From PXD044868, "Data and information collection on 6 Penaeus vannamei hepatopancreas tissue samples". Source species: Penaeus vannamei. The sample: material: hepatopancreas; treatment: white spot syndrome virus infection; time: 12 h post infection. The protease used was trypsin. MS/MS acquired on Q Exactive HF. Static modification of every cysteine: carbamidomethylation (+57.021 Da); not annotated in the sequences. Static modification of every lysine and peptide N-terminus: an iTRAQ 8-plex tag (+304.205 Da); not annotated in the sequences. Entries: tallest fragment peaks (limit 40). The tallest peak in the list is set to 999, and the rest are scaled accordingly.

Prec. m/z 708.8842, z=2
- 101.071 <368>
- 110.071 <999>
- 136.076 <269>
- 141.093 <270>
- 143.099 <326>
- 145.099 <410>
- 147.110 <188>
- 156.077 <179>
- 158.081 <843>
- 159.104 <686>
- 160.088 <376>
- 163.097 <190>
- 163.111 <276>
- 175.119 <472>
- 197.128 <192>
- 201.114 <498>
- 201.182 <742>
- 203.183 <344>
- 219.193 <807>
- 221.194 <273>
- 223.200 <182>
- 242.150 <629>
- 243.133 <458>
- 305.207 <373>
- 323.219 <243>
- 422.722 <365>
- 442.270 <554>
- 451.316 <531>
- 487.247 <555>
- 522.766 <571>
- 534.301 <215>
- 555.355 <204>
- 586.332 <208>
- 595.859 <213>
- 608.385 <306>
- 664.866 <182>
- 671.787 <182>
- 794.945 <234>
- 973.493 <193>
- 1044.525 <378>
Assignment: HISSDEALQL (98%)
Monoisotopic mass: 1415.7563 Da
Bond coverage: 5 of 9
Source protein: Dystonin (C7M84_001424, A0A423TTR8)
Protein positions: 2300-2309
Precursor neutral mass: 1415.754 Da
Fragment assignments: immonium Q = 101.07 | immonium H = 110.07 | y2-18 = 242.15 | y2-17 = 243.13 | b5^2+ = 422.72 | b1 = 442.27 | b6^2+ = 487.25 | b7^2+ = 522.77 | b2 = 555.36 | b6 = 973.49 | b7 = 1044.53